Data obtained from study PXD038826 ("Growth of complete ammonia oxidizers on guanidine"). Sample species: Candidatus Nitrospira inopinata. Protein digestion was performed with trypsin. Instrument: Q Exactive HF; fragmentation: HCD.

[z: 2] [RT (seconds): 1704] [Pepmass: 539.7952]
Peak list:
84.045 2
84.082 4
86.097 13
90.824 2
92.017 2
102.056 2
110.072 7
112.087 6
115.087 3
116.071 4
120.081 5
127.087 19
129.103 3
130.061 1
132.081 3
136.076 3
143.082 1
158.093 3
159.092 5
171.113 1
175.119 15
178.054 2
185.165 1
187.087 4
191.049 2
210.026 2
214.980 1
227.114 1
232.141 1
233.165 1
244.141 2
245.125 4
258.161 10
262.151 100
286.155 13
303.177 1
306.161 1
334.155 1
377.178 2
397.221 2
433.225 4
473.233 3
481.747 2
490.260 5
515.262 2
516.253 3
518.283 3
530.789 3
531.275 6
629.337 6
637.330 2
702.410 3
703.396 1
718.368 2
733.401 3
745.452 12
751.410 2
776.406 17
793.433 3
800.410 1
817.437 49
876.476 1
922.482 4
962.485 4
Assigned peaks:
  86.10 immonium L/I
  112.09 immonium R-17
  120.08 immonium F
  158.09 y1-17
  159.09 immonium W
  175.12 y1
  244.14 y2-18
  245.13 y2-17
  258.16 a2
  262.15 y2
  286.16 b2
  306.16 internal WF-28
  334.16 internal WF
  377.18 y3
  397.22 y6^2+
  433.23 b3
  481.75 y7-17^2+
  490.26 y7^2+
  516.25 y4-17
  530.79 p-18^2+
  531.28 p-17^2+
  629.34 y5-17
  702.41 b5
  776.41 y6-17
  793.43 y6
  800.41 b6-17
  817.44 b6
  962.49 y7-17
Potential peptides:
1) VWFIRDSR (prob. 99%)
Share of listed intensity explained: 73%
Bonds covered: 6 of 7
Species: Candidatus Nitrospira
Measured neutral mass: 1077.576 Da
Residues whose order the peaks leave open: I4-R5